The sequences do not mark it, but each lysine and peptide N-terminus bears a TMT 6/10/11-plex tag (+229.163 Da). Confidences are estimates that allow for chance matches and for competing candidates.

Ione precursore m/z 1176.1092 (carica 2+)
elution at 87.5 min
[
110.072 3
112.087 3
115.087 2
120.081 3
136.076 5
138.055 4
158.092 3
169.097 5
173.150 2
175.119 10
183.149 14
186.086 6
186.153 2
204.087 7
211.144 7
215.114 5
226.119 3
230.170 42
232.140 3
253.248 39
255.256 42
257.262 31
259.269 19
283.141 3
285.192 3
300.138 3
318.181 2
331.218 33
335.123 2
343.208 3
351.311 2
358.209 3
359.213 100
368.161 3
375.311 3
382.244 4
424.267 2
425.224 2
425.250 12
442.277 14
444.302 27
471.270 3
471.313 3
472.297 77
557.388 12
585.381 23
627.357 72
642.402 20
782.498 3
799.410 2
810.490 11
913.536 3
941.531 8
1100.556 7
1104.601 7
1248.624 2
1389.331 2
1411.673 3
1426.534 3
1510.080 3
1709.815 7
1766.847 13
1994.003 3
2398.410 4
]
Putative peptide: ELIGPAMYFGLMGDGQPIGR, probability 99%
Modifications: only the fixed ones; Calculated mass: 2350.2016 Da; Matched intensity: 74%; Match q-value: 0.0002; Order not shown by the fragments: P5-A6, G10-M12, G13-D14, G15-Q16, P17-I18
Fragment ions:
112.087	immonium R-NH3
120.081	immonium F
136.076	immonium Y
158.092	y1-NH3
169.097	internal PA
175.119	y1
183.149	internal PI-CO
186.086	internal GQ
211.144	internal PI
215.114	y2-NH3
226.119	internal QP
230.170	tag ion
232.140	y2
283.141	internal GQP
300.138	internal PAM
318.181	internal FGL
331.218	a1
359.213	b1
368.161	internal YFG
424.267	y4-H2O
425.250	y4-NH3
442.277	y4
444.302	a2
472.297	b2
557.388	a3
585.381	b3
627.357	y6
642.402	b4
782.498	a6
799.410	y8
810.490	b6
913.536	a7
941.531	b7
1100.556	y11
1104.601	b8
1709.815	y16
1766.847	y17

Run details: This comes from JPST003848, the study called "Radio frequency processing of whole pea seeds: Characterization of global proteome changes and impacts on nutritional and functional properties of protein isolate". Material from Lathyrus oleraceus subsp. oleraceus was analysed. Sample details: material: seed protein isolate. The proteins underwent trypsin digestion. Instrument used: Q Exactive.